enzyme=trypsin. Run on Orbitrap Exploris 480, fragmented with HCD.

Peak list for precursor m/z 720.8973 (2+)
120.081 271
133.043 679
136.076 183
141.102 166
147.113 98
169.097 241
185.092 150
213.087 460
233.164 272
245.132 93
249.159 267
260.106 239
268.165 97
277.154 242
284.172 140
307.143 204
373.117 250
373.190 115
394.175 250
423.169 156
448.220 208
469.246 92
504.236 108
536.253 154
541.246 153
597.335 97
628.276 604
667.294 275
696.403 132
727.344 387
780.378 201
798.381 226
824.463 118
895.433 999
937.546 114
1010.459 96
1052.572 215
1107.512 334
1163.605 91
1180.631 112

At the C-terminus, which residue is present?
K = lysine.

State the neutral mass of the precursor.
Using (m/z − 1.00728) × 2, the mass is 1439.780 Da.

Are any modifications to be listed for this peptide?
No modification to report.

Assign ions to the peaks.
y1 +K = 147.113; y2 +H = 284.172; y5 +EAL = 597.335; y6 +V = 696.403; y7 +Q = 824.463; y8 +L = 937.546; y9 +D = 1052.572; y10 +Q = 1180.631; y10-NH3 = 1163.605; a2 = 233.164; imm F = 120.081

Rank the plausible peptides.
LFQDLQVEALHK - 99%

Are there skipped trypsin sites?
Count: 0.

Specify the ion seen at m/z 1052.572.
The peak at m/z 1052.572 is y9: the last 9 residues (DLQVEALHK), charge 1+.

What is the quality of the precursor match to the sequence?
With a calculated m/z of 720.8959, the error comes to +1.9 ppm.

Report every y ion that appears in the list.
y1, y2, y5, y6, y7, y8, y9 and y10.